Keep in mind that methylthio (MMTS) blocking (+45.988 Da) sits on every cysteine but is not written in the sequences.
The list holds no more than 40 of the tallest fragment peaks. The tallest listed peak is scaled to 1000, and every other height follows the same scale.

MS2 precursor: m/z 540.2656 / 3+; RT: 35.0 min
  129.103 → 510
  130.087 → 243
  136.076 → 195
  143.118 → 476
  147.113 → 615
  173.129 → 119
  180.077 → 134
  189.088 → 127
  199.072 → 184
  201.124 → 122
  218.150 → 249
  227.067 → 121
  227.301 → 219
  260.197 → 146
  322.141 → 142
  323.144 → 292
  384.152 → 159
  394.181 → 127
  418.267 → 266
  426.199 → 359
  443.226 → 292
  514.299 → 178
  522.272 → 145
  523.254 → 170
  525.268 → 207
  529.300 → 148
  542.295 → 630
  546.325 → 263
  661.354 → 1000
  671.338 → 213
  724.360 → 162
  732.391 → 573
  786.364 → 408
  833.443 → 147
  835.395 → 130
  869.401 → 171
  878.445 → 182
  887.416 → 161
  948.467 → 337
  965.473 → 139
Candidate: KAENVEDTADQSAIK, probability 0.90
Mods: none
Elemental formula: C66H111N19O28
Calculated monoisotopic mass: 1617.7846 Da
Bond coverage: 10 of 14
Neutral mass: 1617.775 Da
Residues whose order the peaks leave open: K1-N4, S12-A13
Identified fragments: y1-18 = 129.103; y1-17 = 130.087; y1 = 147.113; y4-17^2 = 201.124; y2 = 260.197; y4 = 418.267; b4-17 = 426.199; b4 = 443.226; a5 = 514.299; b5-17 = 525.268; y5-17 = 529.300; b5 = 542.295; y5 = 546.325; y6 = 661.354; b6 = 671.338; y7 = 732.391; b7 = 786.364; y8 = 833.443; b8-18 = 869.401; b8 = 887.416; y9 = 948.467

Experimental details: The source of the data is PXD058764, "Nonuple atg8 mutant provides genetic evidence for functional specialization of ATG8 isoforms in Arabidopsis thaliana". Sampled organism(s): Arabidopsis thaliana. Experimental condition: strain: Col-0; material: seedlings, 7-day-old; extract: streptavidin pull-down of biotinylated proteins, on-bead trypsin digest. The digestion used trypsin. Instrument used: Orbitrap Exploris 480. Fragmentation used: HCD.